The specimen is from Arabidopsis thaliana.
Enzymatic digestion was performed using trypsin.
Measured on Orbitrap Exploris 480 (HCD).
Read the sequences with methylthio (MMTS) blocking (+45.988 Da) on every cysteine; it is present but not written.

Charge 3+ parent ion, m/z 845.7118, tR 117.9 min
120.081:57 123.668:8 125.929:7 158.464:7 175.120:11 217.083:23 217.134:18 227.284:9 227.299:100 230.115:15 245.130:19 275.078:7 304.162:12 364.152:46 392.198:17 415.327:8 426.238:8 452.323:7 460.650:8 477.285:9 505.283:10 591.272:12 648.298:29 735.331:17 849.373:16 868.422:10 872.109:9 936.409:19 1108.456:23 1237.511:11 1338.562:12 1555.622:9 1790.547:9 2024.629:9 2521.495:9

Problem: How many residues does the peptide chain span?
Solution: 23 residues in total.

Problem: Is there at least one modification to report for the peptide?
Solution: No, nothing to report.

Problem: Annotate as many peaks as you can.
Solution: [(175.120, "y1 +R"), (304.162, "y2 +E"), (591.272, "y5 +SAE"), (648.298, "y6 +G"), (735.331, "y7 +S"), (849.373, "y8 +N"), (936.409, "y9 +S"), (1108.456, "y11 +GD"), (1237.511, "y12 +E"), (1338.562, "y13 +T"), (217.083, "b2 +TD"), (364.152, "b3 +F"), (868.422, "b7"), (217.134, "internal-PF-CO"), (245.130, "internal-PF"), (392.198, "internal-PFF"), (505.283, "internal-FLPF"), (120.081, "imm. F")]

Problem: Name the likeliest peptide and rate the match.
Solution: TDFLPFFLSETEGDSNSGSAEER (very strong, 99%)

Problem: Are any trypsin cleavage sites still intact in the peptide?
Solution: No site was missed.

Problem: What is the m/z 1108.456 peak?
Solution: The peak at m/z 1108.456 is y11: the last 11 residues (GDSNSGSAEER), charge 1+.

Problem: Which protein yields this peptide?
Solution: OVARIAN TUMOR DOMAIN-containing deubiquitinating enzyme 5 (OTU5, Q9LYC7), residues 229 to 251 (other genes whose proteins hold it: 2).